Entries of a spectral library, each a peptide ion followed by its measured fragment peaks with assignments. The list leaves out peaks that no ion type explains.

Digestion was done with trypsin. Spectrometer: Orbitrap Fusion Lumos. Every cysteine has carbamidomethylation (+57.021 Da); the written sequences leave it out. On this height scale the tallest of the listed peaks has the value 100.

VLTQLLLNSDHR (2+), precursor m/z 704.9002
101.07 5 Q immonium
175.12 22 y1
185.16 39 a2
200.14 4 int. LN-CO
212.10 7 int. TQ-H2O
213.16 36 b2
214.16 4 int. QL-CO
215.14 4 int. LT
228.13 3 int. LN
230.11 34 int. TQ
242.15 4 int. QL
296.20 6 b3-H2O
312.18 90 y2
314.21 9 b3
325.19 9 int. LTQ-H2O
343.20 29 int. LTQ
355.23 3 int. QLL
424.25 10 b4-H2O
442.27 10 b4
456.28 13 int. LTQL
514.24 13 y4
527.36 5 a5
537.34 4 b5-H2O
538.33 3 b5-NH3
539.30 4 y9-H2O++
555.35 12 b5
611.26 4 y5-NH3
628.28 46 y5
650.42 4 b6-H2O
668.43 5 b6
723.35 3 y6-H2O
724.34 6 y6-NH3
741.36 82 y6
837.42 8 y7-NH3
854.45 100 y7
950.51 3 y8-NH3
967.53 72 y8
1078.57 18 y9-NH3
1095.59 29 y9
1178.63 3 y10-H2O
1196.64 54 y10
1291.71 4 y11-H2O
Posterior probability: 99%

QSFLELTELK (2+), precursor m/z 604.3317
101.07 12 a1
102.05 7 E immonium
120.08 81 F immonium
129.10 24 y1-H2O
130.09 17 y1-NH3
147.11 37 y1
188.10 14 a2
197.13 14 int. LT-H2O
198.09 25 b2-H2O
199.07 7 b2-NH3
207.11 6 int. SF-CO
215.14 14 int. LT
216.10 22 b2
231.10 10 int. TE
233.16 17 int. FL-CO
235.11 16 int. SF
243.13 17 int. LE
260.20 58 y2
261.16 9 int. FL
326.17 12 int. ELT-H2O
344.18 16 int. ELT
345.15 15 b3-H2O
346.14 7 b3-NH3
363.16 6 b3
371.23 14 y3-H2O
389.24 17 y3
457.27 6 int. LELT
459.23 15 b4-NH3
473.22 7 int. ELTE
490.29 39 y4
587.29 18 b5-H2O
588.27 12 b5-NH3
700.37 7 b6-H2O
714.41 11 y6-H2O
732.41 100 y6
801.41 6 b7-H2O
845.50 58 y7
930.46 20 b8-H2O
931.44 10 b8-NH3
992.56 38 y8
1079.60 22 y9
Posterior probability: 99%

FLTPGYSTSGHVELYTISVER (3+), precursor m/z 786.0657
102.05 4 E immonium
110.07 10 H immonium
120.08 34 F immonium
136.08 9 Y immonium
155.08 9 int. PG
171.11 4 int. TP-CO
175.12 12 y1
199.11 4 int. TP
215.14 6 int. LT
233.16 64 a2
261.16 45 b2
318.14 5 int. PGY
362.21 12 b3
405.18 4 int. PGYS
490.26 14 y4
603.35 11 y5
704.39 26 y6
867.46 32 y7
980.54 28 y8
988.99 5 y18-H2O++
1109.58 56 y9
1208.65 33 y10
1345.71 12 y11
1402.73 17 y12
1590.81 10 y14
1659.83 4 y15-H2O
1677.84 25 y15
1840.90 14 y16
1897.92 33 y17
1977.96 7 y18-NH3
1994.98 100 y18
2096.02 15 y19
Posterior probability: 99%